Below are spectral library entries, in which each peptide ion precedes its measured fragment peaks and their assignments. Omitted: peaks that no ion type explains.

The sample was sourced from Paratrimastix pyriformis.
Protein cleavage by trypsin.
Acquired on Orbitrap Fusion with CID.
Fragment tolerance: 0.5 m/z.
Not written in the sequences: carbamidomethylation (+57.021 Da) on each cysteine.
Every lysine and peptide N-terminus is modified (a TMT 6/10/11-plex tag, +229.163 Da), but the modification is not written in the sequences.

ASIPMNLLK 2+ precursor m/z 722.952
273.17;35 a1
301.25;72 b1
360.27;51 a2
370.26;55 b2-H2O
376.32;143 y1
388.18;296 b2
389.02;22 b2 isotope
471.31;28 y2-H2O
473.33;195 a3
483.29;102 b3-H2O
489.26;97 y2
501.28;419 b3
502.18;32 b3 isotope
602.42;37 y3
711.41;48 b5-H2O
714.22;186 prec-H2O 2+
716.40;55 y4
843.47;63 b6
847.66;35 y5
944.63;1000 y6
956.57;73 b7
1057.81;62 y7
1069.61;93 b8
1144.72;89 y8
Match probability: 0.99

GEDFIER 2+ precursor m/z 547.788
175.13;154 y1
287.26;64 b1
416.31;85 b2
531.26;1000 b3
532.27;48 b3 isotope
538.78;94 prec-H2O 2+
564.24;846 y4
678.22;240 b4
679.33;91 y5
763.39;33 a5
791.46;301 b5
892.48;32 a6
920.47;439 b6
Match probability: 0.99